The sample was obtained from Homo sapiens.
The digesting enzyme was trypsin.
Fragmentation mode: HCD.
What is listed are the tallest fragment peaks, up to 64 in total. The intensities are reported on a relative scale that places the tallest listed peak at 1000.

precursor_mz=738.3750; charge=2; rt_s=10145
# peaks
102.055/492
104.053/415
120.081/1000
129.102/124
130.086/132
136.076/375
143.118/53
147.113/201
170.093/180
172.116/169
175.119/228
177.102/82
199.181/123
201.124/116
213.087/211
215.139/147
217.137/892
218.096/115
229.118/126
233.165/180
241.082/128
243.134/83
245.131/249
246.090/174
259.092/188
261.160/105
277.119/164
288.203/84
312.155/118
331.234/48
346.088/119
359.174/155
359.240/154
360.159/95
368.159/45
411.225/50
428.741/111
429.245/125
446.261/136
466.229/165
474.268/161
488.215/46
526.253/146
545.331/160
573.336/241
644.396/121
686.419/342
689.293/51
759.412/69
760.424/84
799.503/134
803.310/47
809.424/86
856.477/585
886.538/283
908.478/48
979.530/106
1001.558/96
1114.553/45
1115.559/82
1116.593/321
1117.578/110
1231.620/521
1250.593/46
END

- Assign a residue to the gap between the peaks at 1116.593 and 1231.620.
  The step is 115.027; aspartate (D) has residue mass 115.027 and matches it.

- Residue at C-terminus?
  That is arginine (R).

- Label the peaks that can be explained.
  175.119 = y1 +R, 288.203 = y2 +I, 359.240 = y3 +A, 474.268 = y4 +D, 573.336 = y5 +V, 686.419 = y6 +L, 799.503 = y7 +I, 886.538 = y8 +S, 1001.558 = y9 +D, 1116.593 = y10 +N[+0.9840], 1231.620 = y11 +D, 245.131 = b2 +ML, 360.159 = b3 +D, 217.137 = a2, 346.088 = int(DN[+0.9840]D), 104.053 = imm M

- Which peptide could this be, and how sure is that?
  * MLDN[+0.9840]DSILVDAIR 99%

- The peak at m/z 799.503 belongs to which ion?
  m/z 799.503 is assigned as y7, that is, the last 7 residues (ILVDAIR), charge 1+.

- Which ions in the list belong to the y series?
  y1, y2, y3, y4, y5, y6, y7, y8, y9, y10 and y11.

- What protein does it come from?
  CCR4-NOT transcription complex subunit 3 (CNOT3, O75175), residues 189 to 201.